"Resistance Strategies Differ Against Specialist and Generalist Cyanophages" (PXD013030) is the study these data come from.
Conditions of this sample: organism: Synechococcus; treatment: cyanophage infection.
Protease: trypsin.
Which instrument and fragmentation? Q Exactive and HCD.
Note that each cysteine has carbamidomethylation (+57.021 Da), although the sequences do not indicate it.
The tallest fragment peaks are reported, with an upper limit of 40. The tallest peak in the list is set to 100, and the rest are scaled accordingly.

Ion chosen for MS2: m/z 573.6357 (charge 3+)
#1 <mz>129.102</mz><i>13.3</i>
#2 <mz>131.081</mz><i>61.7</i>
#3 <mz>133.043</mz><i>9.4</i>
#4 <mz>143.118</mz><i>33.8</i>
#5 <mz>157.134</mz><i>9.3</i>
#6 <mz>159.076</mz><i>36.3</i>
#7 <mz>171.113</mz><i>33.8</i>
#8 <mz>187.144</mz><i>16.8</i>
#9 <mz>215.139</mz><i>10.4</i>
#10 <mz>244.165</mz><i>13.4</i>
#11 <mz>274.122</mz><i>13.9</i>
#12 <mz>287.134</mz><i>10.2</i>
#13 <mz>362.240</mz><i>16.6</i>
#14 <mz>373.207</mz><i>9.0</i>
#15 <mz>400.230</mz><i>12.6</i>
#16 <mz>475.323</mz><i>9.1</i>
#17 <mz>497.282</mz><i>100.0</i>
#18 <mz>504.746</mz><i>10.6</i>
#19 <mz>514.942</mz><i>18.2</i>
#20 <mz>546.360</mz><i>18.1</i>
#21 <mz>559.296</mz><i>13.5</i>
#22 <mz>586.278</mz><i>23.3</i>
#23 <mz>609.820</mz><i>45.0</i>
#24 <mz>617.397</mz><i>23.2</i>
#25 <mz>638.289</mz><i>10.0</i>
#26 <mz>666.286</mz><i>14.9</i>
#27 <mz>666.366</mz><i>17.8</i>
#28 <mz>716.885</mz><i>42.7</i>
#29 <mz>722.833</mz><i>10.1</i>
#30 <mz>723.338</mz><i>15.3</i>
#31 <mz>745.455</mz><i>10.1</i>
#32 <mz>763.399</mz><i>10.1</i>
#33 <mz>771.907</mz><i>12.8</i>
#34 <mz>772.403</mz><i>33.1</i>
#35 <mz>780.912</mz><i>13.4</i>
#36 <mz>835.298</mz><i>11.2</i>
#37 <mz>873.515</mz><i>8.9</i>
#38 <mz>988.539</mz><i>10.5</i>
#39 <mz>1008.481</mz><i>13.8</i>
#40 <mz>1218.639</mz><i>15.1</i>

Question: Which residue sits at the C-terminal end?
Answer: Lysine, written K.

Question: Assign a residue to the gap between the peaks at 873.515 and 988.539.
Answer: A gap of 115.024 fits aspartate (D), residue mass 115.027.

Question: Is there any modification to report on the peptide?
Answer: No, none.

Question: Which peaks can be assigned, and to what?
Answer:
362.240 → y3
475.323 → y4
546.360 → y5
617.397 → y6
745.455 → y7
873.515 → y8
988.539 → y9
559.296 → y10^2
1218.639 → y11
609.820 → y11^2
666.366 → y12^2
716.885 → y13^2
780.912 → y14^2
159.076 → b2
287.134 → b3
129.102 → y1-H2O
771.907 → y14-H2O^2
772.403 → y14-NH3^2
131.081 → a2
187.144 → TL-CO internal
215.139 → TL internal

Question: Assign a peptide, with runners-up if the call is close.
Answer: SAQTLTEDQQAALSKK - very strong

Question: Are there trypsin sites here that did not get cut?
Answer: 1 found, after K15.

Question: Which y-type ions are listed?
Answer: y3, y4, y5, y6, y7, y8, y9, y10, y11, y12, y13 and y14.

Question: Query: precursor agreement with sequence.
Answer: Theoretical m/z 573.6355; mass error +0.4 ppm.